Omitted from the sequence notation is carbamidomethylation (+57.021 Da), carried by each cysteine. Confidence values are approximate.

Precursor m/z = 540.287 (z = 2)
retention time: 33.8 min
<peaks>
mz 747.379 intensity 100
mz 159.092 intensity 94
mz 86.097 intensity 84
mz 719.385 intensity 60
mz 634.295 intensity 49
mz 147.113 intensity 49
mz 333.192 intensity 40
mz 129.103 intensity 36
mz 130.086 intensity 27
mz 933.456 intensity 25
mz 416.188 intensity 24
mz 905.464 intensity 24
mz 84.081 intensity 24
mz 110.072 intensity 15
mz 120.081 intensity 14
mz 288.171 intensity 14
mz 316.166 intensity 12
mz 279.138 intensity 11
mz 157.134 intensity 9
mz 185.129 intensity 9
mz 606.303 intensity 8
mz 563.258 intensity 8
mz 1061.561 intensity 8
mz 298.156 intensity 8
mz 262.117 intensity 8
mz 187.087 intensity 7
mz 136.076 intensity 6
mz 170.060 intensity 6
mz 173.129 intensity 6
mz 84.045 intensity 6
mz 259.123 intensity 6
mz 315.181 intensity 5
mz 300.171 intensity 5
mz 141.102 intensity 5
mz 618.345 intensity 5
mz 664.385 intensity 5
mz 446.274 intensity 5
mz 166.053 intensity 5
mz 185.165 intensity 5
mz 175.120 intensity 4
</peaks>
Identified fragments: 84.081 is imm K-NH3, 86.097 is imm L/I, 120.081 is imm F, 129.103 is y(1)-H2O, 130.086 is y(1)-NH3, 147.113 is y(1), 157.134 is internal AL-CO, 159.092 is imm W, 185.129 is internal AL, 300.171 is internal LW, 315.181 is y(2)-H2O, 316.166 is y(2)-NH3, 333.192 is y(2), 416.188 is b(4), 446.274 is y(3), 563.258 is b(5), 606.303 is a(6), 634.295 is b(6), 664.385 is y(5), 719.385 is a(7), 747.379 is b(7), 905.464 is a(8), 933.456 is b(8)
Candidates, best first:
1. RSGDFALWK (almost certain)
Molecular formula: C50H74N14O13 | Calculated mass: 1078.5560 Da | Explained intensity: 85% | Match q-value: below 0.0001 | Protein: cysteine--tRNA ligase (SMACR_03362, A0A8S8ZV43) | Location: 358-366

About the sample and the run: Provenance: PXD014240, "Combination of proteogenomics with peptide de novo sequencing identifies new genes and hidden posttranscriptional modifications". Sample: Sordaria macrospora. Sample conditions: strain: R19027 (wild type); genotype: wild type; genome: PRJNA391581; material: mycelium; time: 7 days; medium: BMM liquid medium; method: trypsin digestion, pH 8. Cleavage enzyme: trypsin.